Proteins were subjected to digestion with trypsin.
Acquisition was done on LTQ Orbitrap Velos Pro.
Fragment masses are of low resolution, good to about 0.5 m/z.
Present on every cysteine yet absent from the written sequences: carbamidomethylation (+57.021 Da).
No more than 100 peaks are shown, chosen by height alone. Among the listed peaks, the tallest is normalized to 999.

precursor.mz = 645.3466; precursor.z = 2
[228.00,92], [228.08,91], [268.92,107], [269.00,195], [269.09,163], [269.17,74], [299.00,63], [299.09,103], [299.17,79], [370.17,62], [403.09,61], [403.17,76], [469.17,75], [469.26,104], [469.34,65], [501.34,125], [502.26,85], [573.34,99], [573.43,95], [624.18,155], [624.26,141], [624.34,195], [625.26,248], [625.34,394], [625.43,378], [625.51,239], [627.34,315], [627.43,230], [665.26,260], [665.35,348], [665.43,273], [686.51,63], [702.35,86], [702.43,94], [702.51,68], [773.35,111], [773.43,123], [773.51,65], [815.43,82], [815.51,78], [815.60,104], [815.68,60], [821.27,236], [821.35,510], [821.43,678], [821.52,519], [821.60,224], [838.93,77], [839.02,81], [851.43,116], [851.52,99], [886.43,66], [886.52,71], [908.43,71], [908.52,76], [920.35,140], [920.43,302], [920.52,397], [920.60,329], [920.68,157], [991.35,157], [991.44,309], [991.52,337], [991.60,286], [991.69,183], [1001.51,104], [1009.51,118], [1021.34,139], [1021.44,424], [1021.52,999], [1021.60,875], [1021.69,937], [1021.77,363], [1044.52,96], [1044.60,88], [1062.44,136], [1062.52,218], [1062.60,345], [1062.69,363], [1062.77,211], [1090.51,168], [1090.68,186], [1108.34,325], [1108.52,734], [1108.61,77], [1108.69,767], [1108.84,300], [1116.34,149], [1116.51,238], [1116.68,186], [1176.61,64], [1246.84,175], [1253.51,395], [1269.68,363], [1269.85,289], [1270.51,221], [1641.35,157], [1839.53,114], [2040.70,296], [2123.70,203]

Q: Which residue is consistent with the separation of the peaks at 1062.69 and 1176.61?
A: With a residue mass of 114.04, asparagine (N) matches the gap of 113.92.

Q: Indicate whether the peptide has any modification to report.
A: Negative.

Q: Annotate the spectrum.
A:
269.00	y2
665.35	y6
821.43	y7
920.52	y8
991.52	y9
1062.69	y10
1176.61	y11
228.00	b2
299.09	b3
370.17	b4
469.26	b5
625.34	b6
851.43	b8
908.52	b9
1021.52	b10
1108.69	b11
1044.52	y10-H2O
1090.68	b11-H2O

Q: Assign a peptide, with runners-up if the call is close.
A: INAAVRPEGLSY [near certain]

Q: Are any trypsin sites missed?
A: None.

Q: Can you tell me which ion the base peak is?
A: m/z 1021.52, ion b10, the first 10 residues (INAAVRPEGL), charge 1+.

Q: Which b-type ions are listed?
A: b2, b3, b4, b5, b6, b8, b9, b10 and b11.

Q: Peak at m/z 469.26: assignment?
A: The ion observed at m/z 469.26 is b5. It represents the first 5 residues (INAAV), charge 1+.